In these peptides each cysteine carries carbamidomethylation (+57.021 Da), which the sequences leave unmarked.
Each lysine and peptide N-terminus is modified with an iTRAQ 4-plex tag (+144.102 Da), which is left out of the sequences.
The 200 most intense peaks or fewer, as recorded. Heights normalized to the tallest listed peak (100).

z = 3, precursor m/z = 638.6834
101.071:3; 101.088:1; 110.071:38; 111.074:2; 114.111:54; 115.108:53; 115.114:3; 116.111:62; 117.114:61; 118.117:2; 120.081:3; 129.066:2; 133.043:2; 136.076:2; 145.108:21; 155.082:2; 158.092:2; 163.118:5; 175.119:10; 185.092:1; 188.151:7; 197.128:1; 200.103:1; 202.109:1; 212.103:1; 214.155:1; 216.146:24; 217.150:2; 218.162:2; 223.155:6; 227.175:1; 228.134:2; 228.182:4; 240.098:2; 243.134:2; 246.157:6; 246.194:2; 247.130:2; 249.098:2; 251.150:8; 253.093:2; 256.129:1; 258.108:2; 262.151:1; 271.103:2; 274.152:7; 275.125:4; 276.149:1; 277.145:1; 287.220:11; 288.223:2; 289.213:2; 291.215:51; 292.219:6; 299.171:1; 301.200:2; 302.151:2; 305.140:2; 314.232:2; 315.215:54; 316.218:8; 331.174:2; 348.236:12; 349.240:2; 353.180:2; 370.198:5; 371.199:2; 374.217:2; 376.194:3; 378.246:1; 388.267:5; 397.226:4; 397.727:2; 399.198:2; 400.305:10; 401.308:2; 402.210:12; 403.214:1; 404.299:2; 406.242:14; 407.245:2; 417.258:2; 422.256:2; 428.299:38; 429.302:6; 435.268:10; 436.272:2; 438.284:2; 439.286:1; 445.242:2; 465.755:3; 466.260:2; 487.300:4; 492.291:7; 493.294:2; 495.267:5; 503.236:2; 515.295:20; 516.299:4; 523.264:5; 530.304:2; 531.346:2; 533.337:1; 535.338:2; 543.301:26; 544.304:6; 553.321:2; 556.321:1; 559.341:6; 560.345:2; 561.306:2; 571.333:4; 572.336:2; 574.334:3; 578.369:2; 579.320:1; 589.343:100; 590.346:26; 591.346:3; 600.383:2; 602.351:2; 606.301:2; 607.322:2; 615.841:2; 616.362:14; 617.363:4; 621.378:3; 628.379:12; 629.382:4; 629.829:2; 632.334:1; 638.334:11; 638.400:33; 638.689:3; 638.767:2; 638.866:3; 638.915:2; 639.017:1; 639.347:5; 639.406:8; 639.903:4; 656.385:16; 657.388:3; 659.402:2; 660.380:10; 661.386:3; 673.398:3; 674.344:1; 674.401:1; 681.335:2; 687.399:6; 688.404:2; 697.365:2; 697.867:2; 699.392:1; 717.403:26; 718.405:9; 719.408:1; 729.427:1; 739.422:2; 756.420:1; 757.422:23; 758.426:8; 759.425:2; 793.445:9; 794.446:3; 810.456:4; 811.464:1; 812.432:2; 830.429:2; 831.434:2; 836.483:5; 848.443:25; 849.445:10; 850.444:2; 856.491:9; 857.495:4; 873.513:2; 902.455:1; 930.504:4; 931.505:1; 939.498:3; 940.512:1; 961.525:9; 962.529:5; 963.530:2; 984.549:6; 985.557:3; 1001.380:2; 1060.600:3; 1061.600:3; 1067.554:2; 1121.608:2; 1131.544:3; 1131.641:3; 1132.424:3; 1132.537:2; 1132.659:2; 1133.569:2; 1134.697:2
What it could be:
  EQLLEVQHHLHDK (prob. 99%)
Modifications: only the fixed ones
Bond coverage: 12 of 12
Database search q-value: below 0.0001
Source protein: Coiled-coil domain-containing protein 136 (Ccdc136, Q3TVA9)
Protein's organism: Mus musculus
Observed mass: 1913.028 Da
Stretches of unproven order: none
Explained peaks: 291.215 is y1 | 406.242 is y2 | 543.301 is y3 | 656.385 is y4 | 793.445 is y5 | 397.226 is y5(2+) | 930.504 is y6 | 465.755 is y6(2+) | 579.320 is y8(2+) | 274.152 is b1 | 402.210 is b2 | 515.295 is b3 | 628.379 is b4 | 757.422 is b5 | 856.491 is b6 | 984.549 is b7 | 1121.608 is b8 | 561.306 is b8(2+) | 246.157 is a1 | 374.217 is a2 | 487.300 is a3 | 600.383 is a4 | 729.427 is a5 | 638.689 is precursor(3+) | 503.236 is HLHD internal | 101.071 is immonium Q | 110.071 is immonium H | 145.108 is whole tag | 114.111 is reporter ion | 115.108 is reporter ion | 115.114 is reporter ion | 116.111 is reporter ion | 117.114 is reporter ion | 111.074 is immonium H iso1 | 118.117 is reporter ion iso1 | 292.219 is y1 iso1 | 397.727 is y5(2+) iso1 | 403.214 is b2 iso1 | 407.245 is y2 iso1 | 466.260 is y6(2+) iso1 | 516.299 is b3 iso1 | 544.304 is y3 iso1 | 629.382 is b4 iso1 | 657.388 is y4 iso1 | 758.426 is b5 iso1 | 759.425 is b5 iso2 | 794.446 is y5 iso1 | 857.495 is b6 iso1 | 931.505 is y6 iso1 | 985.557 is b7 iso1

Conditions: The sample was taken from Mus musculus. The sample: material: sperm; itraq mix: Cmtm4 knockout and wild type. Enzyme: trypsin. The experiment used Q Exactive as its mass spectrometer.